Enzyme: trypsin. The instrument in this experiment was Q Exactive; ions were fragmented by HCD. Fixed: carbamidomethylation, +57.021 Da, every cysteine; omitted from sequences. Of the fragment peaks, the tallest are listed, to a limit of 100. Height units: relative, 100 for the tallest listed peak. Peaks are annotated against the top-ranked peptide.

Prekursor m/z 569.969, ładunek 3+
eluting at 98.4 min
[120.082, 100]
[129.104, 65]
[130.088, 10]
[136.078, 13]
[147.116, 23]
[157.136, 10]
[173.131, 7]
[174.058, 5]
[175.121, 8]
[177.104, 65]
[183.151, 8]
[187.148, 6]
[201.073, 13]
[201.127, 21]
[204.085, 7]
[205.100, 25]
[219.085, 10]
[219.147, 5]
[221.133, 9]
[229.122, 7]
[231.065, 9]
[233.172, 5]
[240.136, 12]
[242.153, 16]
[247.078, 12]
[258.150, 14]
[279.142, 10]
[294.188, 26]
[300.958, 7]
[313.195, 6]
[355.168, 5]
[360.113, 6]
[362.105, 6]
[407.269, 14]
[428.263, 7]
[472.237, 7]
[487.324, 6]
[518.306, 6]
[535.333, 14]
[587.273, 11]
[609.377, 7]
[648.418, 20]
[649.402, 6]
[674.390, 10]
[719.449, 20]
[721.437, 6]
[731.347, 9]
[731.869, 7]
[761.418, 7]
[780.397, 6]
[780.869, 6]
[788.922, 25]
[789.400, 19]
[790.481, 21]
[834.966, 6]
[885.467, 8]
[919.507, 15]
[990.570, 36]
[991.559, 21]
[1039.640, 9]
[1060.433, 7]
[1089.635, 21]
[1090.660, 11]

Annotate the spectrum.
| m/z | ion |
|---|---|
| 120.082 | imm(F) |
| 129.104 | y1-H2O |
| 130.088 | y1-NH3 |
| 147.116 | y1 |
| 219.085 | a2 |
| 231.065 | internal-DD |
| 242.153 | internal-LQ |
| 247.078 | b2 |
| 294.188 | y2 |
| 362.105 | b3 |
| 407.269 | y3 |
| 518.306 | y4-NH3 |
| 535.333 | y4 |
| 587.273 | b11^2+ |
| 609.377 | y11^2+ |
| 648.418 | y5 |
| 719.449 | y6 |
| 780.397 | y14-NH3^2+ |
| 788.922 | y14^2+ |
| 790.481 | y7 |
| 919.507 | y8 |
| 990.570 | y9 |
| 1089.635 | y10 |

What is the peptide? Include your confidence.
MDDEKVAEAALQIFK
Chance of being right: 0.99

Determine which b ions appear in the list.
b2, b3 and b11.